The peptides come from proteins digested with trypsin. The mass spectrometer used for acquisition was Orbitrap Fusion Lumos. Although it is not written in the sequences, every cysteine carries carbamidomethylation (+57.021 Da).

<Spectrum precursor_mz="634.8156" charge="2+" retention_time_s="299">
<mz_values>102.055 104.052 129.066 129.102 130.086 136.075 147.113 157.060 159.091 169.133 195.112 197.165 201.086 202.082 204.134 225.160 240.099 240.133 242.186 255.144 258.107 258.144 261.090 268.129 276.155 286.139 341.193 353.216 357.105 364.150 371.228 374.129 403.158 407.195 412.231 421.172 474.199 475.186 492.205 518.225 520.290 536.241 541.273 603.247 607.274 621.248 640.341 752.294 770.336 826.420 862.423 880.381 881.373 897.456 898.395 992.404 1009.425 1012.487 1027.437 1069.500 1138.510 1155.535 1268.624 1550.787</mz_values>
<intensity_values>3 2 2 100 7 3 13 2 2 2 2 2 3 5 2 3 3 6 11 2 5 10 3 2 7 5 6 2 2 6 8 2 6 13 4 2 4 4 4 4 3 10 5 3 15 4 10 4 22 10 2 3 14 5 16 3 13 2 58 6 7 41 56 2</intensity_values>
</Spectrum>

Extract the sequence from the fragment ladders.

Taking the precursor at m/z 634.8156 with its charge of 2+, we get a neutral mass of 1267.617 Da.

With water plus a proton (19.018) as the starting point, the y ladder from the C-terminus reads:
y1 147.113: +128.095 = K
y2 276.155: +129.042 = E
y3 407.195: +131.040 = M
y4 536.241: +129.046 = E
y5 607.274: +71.033 = A
y6 770.336: +163.062 = Y
y7 898.395: +128.059 = Q
y8 1027.437: +129.042 = E
y9 1155.535: +128.098 = K
Remainder from the last y ion to MH+: 113.09 = L/I

b series | from N-terminus | start H+ (1.007):
b2 242.186: +241.179 = a gap that could be K + L/I
b3 371.228: +129.042 = E
b(n) 862.423: +491.195 = a gap, left open
Delta mass, final b ion to full peptide (MH+ minus water): 388.19 = a gap, left open

Match = LKEQYAEMEK, mass (calc.) = 1267.612 Da. Note that the steps do not separate L from I.

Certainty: 99%
What each peak is: 129.102 = y1-18, 1027.437 = y8, 1268.624 = p, 1155.535 = y9, 770.336 = y6, 898.395 = y7, 607.274 = y5, 881.373 = y7-17, 407.195 = y3, 1009.425 = y8-18, 147.113 = y1, 242.186 = b2, 536.241 = y4, 258.144 = y2-18, 371.228 = b3, 276.155 = y2, 130.086 = y1-17, 1138.510 = y9-17, 403.158 = int. EQY-18, 364.150 = int. YAE, 258.107 = int. EQ, 492.205 = int. EQYA, 518.225 = y4-18, 201.086 = int. AE, 240.099 = int. EQ-18, 102.055 = immonium E, 880.381 = y7-18, 136.075 = immonium Y, 261.090 = int. EM, 225.160 = b2-17, 421.172 = int. EQY, 862.423 = b7, 353.216 = b3-18, 104.052 = immonium M